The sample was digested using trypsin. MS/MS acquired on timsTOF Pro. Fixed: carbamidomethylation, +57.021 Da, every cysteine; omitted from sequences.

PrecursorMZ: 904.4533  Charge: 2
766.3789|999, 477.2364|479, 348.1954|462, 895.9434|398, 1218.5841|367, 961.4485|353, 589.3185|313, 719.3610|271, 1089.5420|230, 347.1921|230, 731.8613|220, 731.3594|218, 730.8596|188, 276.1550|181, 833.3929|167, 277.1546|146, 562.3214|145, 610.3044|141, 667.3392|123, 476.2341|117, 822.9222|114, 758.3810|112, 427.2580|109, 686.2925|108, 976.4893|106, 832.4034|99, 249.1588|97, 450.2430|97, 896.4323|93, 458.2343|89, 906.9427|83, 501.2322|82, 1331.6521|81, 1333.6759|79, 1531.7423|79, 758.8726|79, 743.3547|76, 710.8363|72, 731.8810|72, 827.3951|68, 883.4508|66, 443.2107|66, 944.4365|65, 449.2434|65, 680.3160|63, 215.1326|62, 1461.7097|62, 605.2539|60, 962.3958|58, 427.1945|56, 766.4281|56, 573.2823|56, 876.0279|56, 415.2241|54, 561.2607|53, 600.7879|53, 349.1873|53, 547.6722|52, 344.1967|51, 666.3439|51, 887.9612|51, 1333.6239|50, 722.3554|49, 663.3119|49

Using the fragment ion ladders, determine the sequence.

At charge 2+, a precursor m/z of 904.4533 gives a neutral mass of 1806.892 Da.

y series read C-terminus first; origin at water plus a proton (19.018):
y2 276.1550: +257.1372 = maybe E + K, or R + T; order not shown
y3 347.1921: +71.0371 = A
y4 476.2341: +129.0420 = E
y5 589.3185: +113.0844 = L/I
y7 832.4034: +243.0849 = maybe D + Q, or E + N, or G + W; order not shown
y8 961.4485: +129.0451 = E
y9 1089.5420: +128.0935 = K
y10 1218.5841: +129.0421 = E
y 1531.7423: +313.1582 = residues not identified by this step
Interval from the last y ion to the full peptide (MH+): 276.16 = maybe L/I + Y; order not shown

b-ion ladder, read starting at the N-terminus, from a single proton (1.007):
b2 277.1546: +276.1473 = maybe L/I + Y; order not shown
b3 348.1954: +71.0408 = A
b4 477.2364: +129.0410 = E
b6 719.3610: +242.1246 = maybe E + L/I, or K + N; order not shown
b8 976.4893: +257.1283 = maybe A + W, or E + K; order not shown
b 1461.7097: +485.2204 = residues not identified by this step
Between the last b ion and the whole peptide (MH+ - H2O): 328.18 = residues not identified by this step

Joining the ladders at b 477.2364 and y 1218.5841: 113.09 = L/I

These steps get as far as (276.1473 Da)AELEKE(243.0849 Da)LEA(257.1372 Da), leaving the gaps open. Mass does not tell L from I, so L stands for either.

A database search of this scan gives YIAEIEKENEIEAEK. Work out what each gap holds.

YI accounts for the 276.1473 gap (calc. 276.147).
NE accounts for the 243.0849 gap (calc. 243.086).
EK accounts for the 257.1372 gap (calc. 257.138).
The whole peptide comes to 1806.889 Da, against 1806.892 measured.

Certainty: 99%
Assigned peaks: 276.16 (y2 +EK); 347.19 (y3 +A); 476.23 (y4 +E); 589.32 (y5 +I); 832.40 (y7 +NE); 961.45 (y8 +E); 1089.54 (y9 +K); 1218.58 (y10 +E); 666.34 (y11 2+ +I); 730.86 (y12 2+ +E); 1531.74 (y13 +A); 766.38 (y13 2+); 822.92 (y14 2+ +I); 277.15 (b2 +YI); 348.20 (b3 +A); 477.24 (b4 +E); 719.36 (b6 +IE); 976.49 (b8 +KE); 1461.71 (b12); 731.36 (b12 2+); 600.79 (y10-H2O 2+); 415.22 (b7-H2O 2+); 722.36 (b12-H2O 2+); 249.16 (a2); 895.94 (precursor-NH3 2+); 427.26 (int(IAEI)); 443.21 (int(AEIE)); 501.23 (int(EKEN)); 731.86 (b12 2+ isotope)